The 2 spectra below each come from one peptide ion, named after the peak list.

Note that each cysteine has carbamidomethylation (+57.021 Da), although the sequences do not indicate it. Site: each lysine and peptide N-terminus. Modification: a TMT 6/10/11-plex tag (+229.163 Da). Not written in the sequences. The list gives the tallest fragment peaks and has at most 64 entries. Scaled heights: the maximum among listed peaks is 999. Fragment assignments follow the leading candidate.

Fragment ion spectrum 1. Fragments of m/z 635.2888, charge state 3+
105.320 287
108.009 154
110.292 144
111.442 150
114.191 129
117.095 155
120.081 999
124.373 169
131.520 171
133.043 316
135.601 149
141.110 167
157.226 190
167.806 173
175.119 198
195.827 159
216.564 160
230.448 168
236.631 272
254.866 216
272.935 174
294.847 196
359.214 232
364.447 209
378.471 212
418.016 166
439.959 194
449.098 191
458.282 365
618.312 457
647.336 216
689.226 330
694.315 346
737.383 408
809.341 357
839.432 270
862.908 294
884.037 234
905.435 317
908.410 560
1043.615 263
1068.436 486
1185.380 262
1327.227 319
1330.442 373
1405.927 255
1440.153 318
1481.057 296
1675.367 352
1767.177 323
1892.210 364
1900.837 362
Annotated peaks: 120.081 is F immonium, 133.043 is C(cam) immonium, 175.119 is y1, 359.214 is b1, 458.282 is b2, 618.312 is b3, 694.315 is y5, 809.341 is y6, 908.410 is y7, 1068.436 is y8
Leading candidate: EVCFACVDNEEFR [secure, 99%]

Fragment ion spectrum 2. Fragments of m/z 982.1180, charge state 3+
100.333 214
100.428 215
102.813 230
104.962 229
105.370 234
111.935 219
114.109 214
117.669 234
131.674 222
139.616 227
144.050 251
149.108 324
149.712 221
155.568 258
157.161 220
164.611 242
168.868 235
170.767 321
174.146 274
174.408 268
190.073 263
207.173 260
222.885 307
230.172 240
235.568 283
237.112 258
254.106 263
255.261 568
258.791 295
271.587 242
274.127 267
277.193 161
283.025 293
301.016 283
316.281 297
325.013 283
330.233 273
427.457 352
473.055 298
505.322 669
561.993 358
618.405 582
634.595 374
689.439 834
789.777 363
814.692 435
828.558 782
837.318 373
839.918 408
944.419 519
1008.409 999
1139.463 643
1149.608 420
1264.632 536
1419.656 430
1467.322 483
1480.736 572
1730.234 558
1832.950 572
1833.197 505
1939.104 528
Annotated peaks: 230.172 is tag ion, 505.322 is y2, 618.405 is y3, 689.439 is y4, 944.419 is b7-CH4SO, 1008.409 is b7, 1139.463 is b8, 1149.608 is y8, 1264.632 is y9
Leading candidate: NADM[+15.9949]SEDMQQDAVDCATQALEK [probable, 90%]

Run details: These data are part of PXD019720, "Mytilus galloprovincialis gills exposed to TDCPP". Species of origin: Mytilus galloprovincialis. Conditions of this sample: run type: fraction series; material: gills; mixed conditions: control, solvent control (acetone) and TDCPP 10 µg/L at 7 and 28 days; extract: high pH reversed-phase peptide fraction; fraction: fraction 2. Enzymatic digestion was performed using trypsin. Tandem mass spectra were obtained on LTQ Orbitrap Elite.